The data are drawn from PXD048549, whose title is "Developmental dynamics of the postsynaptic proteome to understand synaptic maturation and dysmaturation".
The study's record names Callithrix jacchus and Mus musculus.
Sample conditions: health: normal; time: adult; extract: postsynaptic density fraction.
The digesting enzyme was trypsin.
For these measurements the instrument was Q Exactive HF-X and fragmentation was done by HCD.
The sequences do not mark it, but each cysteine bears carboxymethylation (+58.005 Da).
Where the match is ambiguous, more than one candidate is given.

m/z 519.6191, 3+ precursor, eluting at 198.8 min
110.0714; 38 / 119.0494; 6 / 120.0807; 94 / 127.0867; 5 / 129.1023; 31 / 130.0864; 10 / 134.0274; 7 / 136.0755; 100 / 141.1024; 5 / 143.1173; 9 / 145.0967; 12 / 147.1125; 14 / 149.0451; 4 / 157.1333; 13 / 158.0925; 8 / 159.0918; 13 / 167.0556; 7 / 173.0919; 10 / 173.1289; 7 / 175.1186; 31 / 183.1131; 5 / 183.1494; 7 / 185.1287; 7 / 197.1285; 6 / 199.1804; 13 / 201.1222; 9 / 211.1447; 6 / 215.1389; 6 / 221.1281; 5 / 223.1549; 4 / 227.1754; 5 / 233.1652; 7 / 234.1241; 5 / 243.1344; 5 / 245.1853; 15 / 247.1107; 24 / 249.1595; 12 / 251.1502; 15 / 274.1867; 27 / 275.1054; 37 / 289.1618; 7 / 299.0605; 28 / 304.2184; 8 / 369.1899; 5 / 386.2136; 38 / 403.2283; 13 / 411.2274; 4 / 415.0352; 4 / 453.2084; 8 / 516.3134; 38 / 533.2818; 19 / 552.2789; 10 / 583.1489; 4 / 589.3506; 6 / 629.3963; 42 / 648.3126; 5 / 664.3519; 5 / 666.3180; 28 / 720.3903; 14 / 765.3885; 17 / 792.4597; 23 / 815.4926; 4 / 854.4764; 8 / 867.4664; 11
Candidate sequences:
  LHSDVNVYIIEVR [firm]
Modified residues: none; Theoretical neutral mass: 1555.8358 Da; Precursor mass error: -0.2 ppm; Order not fixed by the main ion series: L1-H2, S3-D4
Fragment annotation:
| m/z | ion |
|---|---|
| 110.07 | Imm-H |
| 136.08 | Imm-Y |
| 158.09 | y(1)-NH3 |
| 175.12 | y(1) |
| 199.18 | internal II-CO |
| 215.14 | internal IE-CO |
| 223.15 | a(2) |
| 227.18 | internal II |
| 243.13 | internal IE |
| 251.15 | b(2) |
| 274.19 | y(2) |
| 403.23 | y(3) |
| 453.21 | b(4) |
| 516.31 | y(4) |
| 552.28 | b(5) |
| 629.40 | y(5) |
| 648.31 | b(6)-H2O |
| 666.32 | b(6) |
| 765.39 | b(7) |
| 792.46 | y(6) |